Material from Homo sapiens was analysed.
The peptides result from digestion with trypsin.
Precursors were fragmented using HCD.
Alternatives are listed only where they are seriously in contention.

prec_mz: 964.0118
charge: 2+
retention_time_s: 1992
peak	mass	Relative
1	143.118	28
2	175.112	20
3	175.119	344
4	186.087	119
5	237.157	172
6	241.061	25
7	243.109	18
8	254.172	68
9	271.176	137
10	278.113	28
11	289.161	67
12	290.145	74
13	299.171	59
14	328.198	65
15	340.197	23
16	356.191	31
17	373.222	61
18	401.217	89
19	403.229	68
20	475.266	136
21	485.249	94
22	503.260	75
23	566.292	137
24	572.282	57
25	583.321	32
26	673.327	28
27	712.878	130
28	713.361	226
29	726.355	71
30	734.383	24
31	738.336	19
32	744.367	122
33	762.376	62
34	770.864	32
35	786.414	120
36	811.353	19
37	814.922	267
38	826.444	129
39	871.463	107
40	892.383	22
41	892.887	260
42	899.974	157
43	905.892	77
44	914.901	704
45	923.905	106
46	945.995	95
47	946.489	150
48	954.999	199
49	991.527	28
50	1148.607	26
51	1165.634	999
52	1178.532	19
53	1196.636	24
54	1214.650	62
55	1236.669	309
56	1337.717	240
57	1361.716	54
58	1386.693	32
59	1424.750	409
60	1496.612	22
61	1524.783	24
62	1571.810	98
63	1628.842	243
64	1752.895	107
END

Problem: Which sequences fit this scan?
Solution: GAGLGFSTAPNKIFYIDR
Est. probability: 99%
Alternatives: -

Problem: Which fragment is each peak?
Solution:
- 1165.63: y9
- 1424.75: y12
- 175.12: y1
- 1236.67: y10
- 814.92: y14^2
- 1628.84: y14
- 1337.72: y11
- 713.36: y5
- 955.00: precursor-H2O^2
- 899.97: y16^2
- 271.18: a4
- 566.29: y4
- 475.27: a6
- 712.88: y12^2
- 826.44: y6
- 744.37: b9-H2O
- 786.41: y13^2
- 186.09: b3
- 1752.90: b17
- 871.46: y15^2
- 1571.81: y13
- 485.25: b6-H2O
- 503.26: b6
- 290.15: y2
- 403.23: y3
- 328.20: a5
- 1214.65: b13
- 762.38: b9
- 299.17: b4
- 572.28: b7-H2O
- 1361.72: b14
- 583.32: y9^2
- 356.19: b5
- 673.33: b8-H2O
- 1148.61: y9-NH3
- 1524.78: b15
- 1196.64: b13-H2O
- 734.38: a9
- 340.20: PNK internal